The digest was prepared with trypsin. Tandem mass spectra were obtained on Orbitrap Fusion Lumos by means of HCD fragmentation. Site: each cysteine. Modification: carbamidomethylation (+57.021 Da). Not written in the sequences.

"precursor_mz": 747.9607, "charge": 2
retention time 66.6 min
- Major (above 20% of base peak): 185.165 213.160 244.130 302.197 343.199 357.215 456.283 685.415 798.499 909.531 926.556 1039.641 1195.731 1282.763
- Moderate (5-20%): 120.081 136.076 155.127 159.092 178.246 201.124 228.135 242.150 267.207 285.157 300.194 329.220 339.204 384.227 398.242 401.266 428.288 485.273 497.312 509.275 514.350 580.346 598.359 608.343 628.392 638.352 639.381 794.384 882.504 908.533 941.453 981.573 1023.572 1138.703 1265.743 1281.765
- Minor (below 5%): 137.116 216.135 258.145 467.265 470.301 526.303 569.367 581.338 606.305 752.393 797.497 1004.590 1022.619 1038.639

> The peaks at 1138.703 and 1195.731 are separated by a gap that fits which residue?
The peaks are 57.028 apart, matching glycine (G) with residue mass 57.021.

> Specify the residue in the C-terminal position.
K = lysine.

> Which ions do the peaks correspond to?
155.13 -> y1 +K[Label:13C(6)15N(2)], 302.20 -> y2 +F, 401.27 -> y3 +V, 514.35 -> y4 +I, 628.39 -> y5 +N, 685.42 -> y6 +G, 798.50 -> y7 +L, 926.56 -> y8 +Q, 1039.64 -> y9 +L, 1138.70 -> y10 +V, 1195.73 -> y11 +G, 1282.76 -> y12 +S, 213.16 -> b2 +VI, 300.19 -> b3 +S, 357.22 -> b4 +G, 456.28 -> b5 +V, 569.37 -> b6 +L, 981.57 -> b10, 137.12 -> y1-H2O, 909.53 -> y8-NH3, 1022.62 -> y9-NH3, 1265.74 -> y12-NH3, 339.20 -> b4-H2O, 185.17 -> a2, 329.22 -> a4, 428.29 -> a5, 201.12 -> internal IS, 228.14 -> internal NI, 242.15 -> internal LQ, 244.13 -> internal SGV, 258.15 -> internal ISG, 285.16 -> internal LGN, 384.23 -> internal GNIV, 398.24 -> internal GVLQ, 120.08 -> imm(F)

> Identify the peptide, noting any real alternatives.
{"VISGVLQLGNIVFK[Label:13C(6)15N(2)]": "99%"}

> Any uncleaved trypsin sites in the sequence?
No site was missed.

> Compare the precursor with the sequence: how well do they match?
The calculated m/z comes out at 747.9603, for an error of +0.5 ppm.

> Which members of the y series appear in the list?
y1, y2, y3, y4, y5, y6, y7, y8, y9, y10, y11 and y12.